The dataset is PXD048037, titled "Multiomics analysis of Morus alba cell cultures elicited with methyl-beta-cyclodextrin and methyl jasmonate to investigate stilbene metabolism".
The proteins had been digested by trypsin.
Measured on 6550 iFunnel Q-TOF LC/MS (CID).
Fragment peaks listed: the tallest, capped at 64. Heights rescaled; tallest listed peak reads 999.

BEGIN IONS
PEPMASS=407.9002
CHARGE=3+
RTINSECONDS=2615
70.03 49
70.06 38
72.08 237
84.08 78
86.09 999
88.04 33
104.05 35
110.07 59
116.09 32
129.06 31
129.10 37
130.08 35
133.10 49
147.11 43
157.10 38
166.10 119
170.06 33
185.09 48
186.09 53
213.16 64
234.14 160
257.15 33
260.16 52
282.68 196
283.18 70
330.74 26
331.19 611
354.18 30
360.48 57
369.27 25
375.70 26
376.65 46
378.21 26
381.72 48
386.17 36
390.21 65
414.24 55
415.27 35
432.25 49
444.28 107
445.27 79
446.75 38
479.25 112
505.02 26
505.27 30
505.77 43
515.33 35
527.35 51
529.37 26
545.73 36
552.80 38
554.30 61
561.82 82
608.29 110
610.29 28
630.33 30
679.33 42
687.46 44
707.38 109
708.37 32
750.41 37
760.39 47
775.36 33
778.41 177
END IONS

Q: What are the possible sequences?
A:
- VLHELDALPSK (0.99)

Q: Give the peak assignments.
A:
imm P: 70.06
imm V: 72.08
imm L/I: 86.09
imm D: 88.04
imm H: 110.07
y1-NH3+: 130.08
y1+: 147.11
y3-H2O++: 157.10
y3++: 166.10
internal-PS: 185.09
b2+: 213.16
y2+: 234.14
y3+: 331.19
b6++: 354.18
y4+: 444.28
b4+: 479.25
y9++: 505.27
y5+: 515.33
y10-H2O++: 552.80
y10++: 561.82
y6+: 630.33
b6+: 707.38
b7-H2O+: 760.39
b7+: 778.41

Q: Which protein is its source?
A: Glutamate decarboxylase (L484_007798, W9REF8, Morus notabilis), residues 303 to 313.

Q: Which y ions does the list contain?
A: y1, y2, y3, y4, y5, y6, y9 and y10.

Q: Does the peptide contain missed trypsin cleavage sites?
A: No, none.

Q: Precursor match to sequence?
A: The m/z should be 407.8994 in theory, so the error is +1.9 ppm.